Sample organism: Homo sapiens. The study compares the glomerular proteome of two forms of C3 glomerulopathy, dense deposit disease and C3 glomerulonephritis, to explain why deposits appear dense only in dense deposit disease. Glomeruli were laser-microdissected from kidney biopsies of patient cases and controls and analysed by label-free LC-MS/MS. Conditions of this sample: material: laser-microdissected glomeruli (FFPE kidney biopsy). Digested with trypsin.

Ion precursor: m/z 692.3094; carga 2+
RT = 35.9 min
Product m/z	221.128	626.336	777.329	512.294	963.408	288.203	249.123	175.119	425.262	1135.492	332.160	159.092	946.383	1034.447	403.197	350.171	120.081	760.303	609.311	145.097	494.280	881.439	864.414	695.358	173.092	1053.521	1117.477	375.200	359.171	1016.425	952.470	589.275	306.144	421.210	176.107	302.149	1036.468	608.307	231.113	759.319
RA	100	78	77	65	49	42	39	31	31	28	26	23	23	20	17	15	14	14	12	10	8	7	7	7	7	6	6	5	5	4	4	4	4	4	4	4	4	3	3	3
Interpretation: TFTAWC(+47.98)NSHLR
Confidence: high
Modified residues: trioxidation on C6
Monoisotopic mass: 1382.6037 Da
Error: +0.4 ppm
Intensity explained: 93%
Backbone bonds with an ion: 9 of 10
Identified fragments:
221.13 → a2
626.34 → y5
777.33 → y6
512.29 → y4
963.41 → y7
288.20 → y2
249.12 → b2
175.12 → y1
425.26 → y3
1135.49 → y9
332.16 → b3-H2O
159.09 → immonium W
946.38 → y7-NH3
1034.45 → y8
403.20 → b4-H2O
350.17 → b3
120.08 → immonium F
760.30 → y6-NH3
609.31 → y5-NH3
145.10 → int. TA-CO
494.28 → y4-H2O
173.09 → int. TA
1117.48 → y9-H2O
359.17 → int. TAW
589.28 → b5-H2O
421.21 → b4
231.11 → b2-H2O
759.32 → y6-H2O